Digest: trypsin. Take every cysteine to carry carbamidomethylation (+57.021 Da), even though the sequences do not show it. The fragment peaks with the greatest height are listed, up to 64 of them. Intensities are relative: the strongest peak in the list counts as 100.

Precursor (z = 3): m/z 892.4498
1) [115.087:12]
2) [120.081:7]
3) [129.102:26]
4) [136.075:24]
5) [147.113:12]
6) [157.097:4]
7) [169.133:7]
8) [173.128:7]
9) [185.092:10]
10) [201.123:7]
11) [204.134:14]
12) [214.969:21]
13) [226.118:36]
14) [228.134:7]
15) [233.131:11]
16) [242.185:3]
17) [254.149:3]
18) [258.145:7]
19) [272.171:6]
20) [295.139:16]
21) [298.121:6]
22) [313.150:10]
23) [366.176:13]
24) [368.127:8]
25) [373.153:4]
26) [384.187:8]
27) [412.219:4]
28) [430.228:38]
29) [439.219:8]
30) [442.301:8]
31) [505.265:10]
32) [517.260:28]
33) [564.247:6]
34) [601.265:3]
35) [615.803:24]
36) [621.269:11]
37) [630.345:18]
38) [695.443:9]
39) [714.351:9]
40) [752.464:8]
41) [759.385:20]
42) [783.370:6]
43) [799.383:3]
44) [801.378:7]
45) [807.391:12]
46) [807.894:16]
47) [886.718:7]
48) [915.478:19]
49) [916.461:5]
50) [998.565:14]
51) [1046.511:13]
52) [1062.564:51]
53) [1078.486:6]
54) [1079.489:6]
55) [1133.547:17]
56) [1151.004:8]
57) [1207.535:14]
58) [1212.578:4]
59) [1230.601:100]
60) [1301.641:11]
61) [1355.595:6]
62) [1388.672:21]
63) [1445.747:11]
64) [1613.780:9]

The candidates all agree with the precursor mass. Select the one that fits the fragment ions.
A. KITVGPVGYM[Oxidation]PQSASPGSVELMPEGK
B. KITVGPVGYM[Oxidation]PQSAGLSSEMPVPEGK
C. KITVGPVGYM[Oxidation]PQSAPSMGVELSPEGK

C fits best.

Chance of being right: 99%
Peak identities: y1 +K (147.113), y2 +G (204.134), y4 +PE (430.228), y5 +S (517.260), y6 +L (630.345), y7 +E (759.385), y9 +GV (915.478), y10 +M (1046.511), y11 +S (1133.547), y12 +P (1230.601), y12++ (615.803), y13 +A (1301.641), y14 +S (1388.672), y16 +PQ (1613.780), y16++ (807.391), b2 +KI (242.185), b4 +TV (442.301), b7 +GPV (695.443), b8 +G (752.464), b10 +YM[Oxidation] (1062.564), b14 (1445.747), y1-H2O (129.102), y4-H2O (412.219), b10-CH4SO (998.565), internal-VG (157.097), internal-TV-CO (173.128), internal-PS (185.092), internal-TV (201.123), internal-PQ (226.118), internal-VGP (254.149), internal-TVG (258.145), internal-PQS-H2O (295.139), internal-PQS (313.150), internal-GYM[Oxidation] (368.127), internal-M[Oxidation]PQ (373.153), internal-PQSA (384.187), internal-PVGYM[Oxidation] (564.247), internal-PSMGVE (601.265), imm Y (136.075), y16++ isotope (807.894)